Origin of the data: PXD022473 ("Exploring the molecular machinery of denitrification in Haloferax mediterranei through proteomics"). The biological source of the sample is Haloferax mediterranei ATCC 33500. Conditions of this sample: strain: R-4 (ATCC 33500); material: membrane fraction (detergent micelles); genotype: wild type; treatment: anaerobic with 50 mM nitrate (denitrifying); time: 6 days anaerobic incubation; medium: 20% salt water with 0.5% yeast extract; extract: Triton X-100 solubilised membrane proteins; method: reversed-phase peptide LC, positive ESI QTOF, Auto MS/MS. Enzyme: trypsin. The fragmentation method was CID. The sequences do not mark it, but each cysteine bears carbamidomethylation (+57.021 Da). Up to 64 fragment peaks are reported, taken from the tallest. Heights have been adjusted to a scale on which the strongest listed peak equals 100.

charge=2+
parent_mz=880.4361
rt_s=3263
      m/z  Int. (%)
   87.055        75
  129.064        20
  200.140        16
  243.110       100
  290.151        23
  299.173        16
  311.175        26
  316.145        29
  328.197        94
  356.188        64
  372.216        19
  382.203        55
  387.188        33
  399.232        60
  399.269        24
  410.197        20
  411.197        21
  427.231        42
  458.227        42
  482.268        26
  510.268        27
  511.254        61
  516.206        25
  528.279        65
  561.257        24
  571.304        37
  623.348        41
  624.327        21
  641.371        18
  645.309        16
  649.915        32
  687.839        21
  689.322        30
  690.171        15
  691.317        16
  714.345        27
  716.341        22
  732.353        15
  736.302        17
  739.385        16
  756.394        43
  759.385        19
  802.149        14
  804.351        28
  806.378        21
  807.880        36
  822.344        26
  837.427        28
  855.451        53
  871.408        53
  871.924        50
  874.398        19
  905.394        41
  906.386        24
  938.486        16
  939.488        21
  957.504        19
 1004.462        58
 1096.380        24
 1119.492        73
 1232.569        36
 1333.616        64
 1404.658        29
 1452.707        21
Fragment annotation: 290.151 y2, 561.257 y5, 689.322 y6, 804.351 y7, 905.394 y8, 1004.462 y9, 1119.492 y10, 1232.569 y11, 1333.616 y12, 1404.658 y13, 759.385 y14²⁺, 129.064 b2, 243.110 b3, 356.188 b4, 427.231 b5, 528.279 b6, 641.371 b7, 756.394 b8, 855.451 b9, 807.880 y15-NH3²⁺, 410.197 b5-NH3, 510.268 b6-H2O, 511.254 b6-NH3, 623.348 b7-H2O, 624.327 b7-NH3, 938.486 b10-H2O, 939.488 b10-NH3, 1452.707 b15-H2O, 328.197 a4, 871.408 precursor-H2O²⁺, 871.924 precursor-NH3²⁺, 299.173 ANI internal, 87.055 imm(N)
Peptide: GANIATLDVTDQGDVDR [fairly high]
Elemental formula: C71H118N22O30; Theoretical neutral mass: 1758.8384 Da; Precursor error: +10.9 ppm; Explained intensity: 64%; Bond coverage: 12 of 16; Protein match: SDR family oxidoreductase (yusZ4, I3R2E7); Residues: 47-63; Residues whose order the peaks leave open: G1-A2, G13-V15, D16-R17